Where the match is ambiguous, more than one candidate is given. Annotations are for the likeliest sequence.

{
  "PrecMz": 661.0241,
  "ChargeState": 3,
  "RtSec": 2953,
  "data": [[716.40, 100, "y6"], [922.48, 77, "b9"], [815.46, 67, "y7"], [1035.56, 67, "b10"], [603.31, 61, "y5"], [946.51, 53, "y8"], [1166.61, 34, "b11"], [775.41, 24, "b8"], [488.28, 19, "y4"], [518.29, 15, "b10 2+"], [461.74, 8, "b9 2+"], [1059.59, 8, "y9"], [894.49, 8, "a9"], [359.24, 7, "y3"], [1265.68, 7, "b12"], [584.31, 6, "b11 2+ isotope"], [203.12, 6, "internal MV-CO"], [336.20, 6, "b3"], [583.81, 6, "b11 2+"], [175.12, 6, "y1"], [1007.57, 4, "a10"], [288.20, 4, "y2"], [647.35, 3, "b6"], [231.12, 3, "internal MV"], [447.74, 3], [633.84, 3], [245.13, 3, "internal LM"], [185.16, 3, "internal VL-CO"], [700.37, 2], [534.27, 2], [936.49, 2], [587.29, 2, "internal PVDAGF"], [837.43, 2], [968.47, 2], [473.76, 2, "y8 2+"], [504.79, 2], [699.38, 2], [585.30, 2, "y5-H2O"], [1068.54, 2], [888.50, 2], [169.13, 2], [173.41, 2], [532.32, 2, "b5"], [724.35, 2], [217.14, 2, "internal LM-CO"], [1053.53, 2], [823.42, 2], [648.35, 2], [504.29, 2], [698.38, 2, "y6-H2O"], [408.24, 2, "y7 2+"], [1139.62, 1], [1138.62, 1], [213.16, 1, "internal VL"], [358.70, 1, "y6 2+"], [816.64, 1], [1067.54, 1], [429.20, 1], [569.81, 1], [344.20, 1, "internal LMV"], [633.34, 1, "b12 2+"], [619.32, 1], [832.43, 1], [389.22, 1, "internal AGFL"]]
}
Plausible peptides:
1. VVHPVDAGFLMVLDEALR (confident, 99%)
Mass error: +0.1 ppm | Intensity explained: 93% | Protein: Valine--tRNA ligase (valS, A0A0D8FVX9) | Position in protein: 653-670 | Peptide ends: one end was not made by the enzyme | Order taken from the database: V1-H3, P4-V5, A7-G8

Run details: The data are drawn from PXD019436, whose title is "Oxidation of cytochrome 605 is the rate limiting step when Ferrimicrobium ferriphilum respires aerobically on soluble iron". The origin of the sample is Ferrimicrobium acidiphilum DSM 19497. The sample: strain: DSM 19497; material: cells. Protein digestion was performed with trypsin. Acquisition: HCD on Orbitrap Fusion.